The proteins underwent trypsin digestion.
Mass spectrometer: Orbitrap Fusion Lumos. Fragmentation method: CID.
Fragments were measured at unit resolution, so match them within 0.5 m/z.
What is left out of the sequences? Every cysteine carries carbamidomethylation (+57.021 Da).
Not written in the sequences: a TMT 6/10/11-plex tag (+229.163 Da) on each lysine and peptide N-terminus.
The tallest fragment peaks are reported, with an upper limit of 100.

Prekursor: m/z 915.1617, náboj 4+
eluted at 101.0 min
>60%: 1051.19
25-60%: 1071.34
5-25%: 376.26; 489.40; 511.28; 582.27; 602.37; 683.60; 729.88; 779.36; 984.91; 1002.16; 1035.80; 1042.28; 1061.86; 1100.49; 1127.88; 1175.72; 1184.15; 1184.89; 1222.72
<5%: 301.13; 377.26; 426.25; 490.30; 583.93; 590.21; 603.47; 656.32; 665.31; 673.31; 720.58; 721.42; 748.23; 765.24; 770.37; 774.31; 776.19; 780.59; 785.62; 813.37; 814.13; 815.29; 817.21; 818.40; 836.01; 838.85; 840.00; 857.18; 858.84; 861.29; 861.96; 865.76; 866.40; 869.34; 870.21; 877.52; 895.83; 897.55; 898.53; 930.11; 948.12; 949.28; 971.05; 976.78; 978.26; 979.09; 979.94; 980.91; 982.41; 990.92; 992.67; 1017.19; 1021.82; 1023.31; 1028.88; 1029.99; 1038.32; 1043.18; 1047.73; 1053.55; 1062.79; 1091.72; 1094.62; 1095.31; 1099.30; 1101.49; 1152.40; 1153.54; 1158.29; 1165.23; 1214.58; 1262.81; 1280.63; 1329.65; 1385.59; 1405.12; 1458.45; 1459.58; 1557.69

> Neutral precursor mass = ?
Neutral mass = 4 × (m/z − 1.00728) = 3656.618 Da.

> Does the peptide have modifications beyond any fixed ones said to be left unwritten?
Yes. To report: phosphorylation on S24.

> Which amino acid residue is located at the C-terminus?
Asparagine, N.

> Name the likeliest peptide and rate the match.
APLATGEDDDDEVPDLVENFDEAS[Phospho]KNEAN
Assignment confidence: 99%

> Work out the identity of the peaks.
1042.28 → y7
774.31 → y11²⁺
1051.19 → y16²⁺
1100.49 → y17²⁺
1165.23 → y18²⁺
1222.72 → y19²⁺
511.28 → b3
582.27 → b4
869.34 → b7
1329.65 → b11
1458.45 → b12
729.88 → b12²⁺
1557.69 → b13
779.36 → b13²⁺
1002.16 → y16-H3PO4²⁺ or y15²⁺
1043.18 → y7 M+1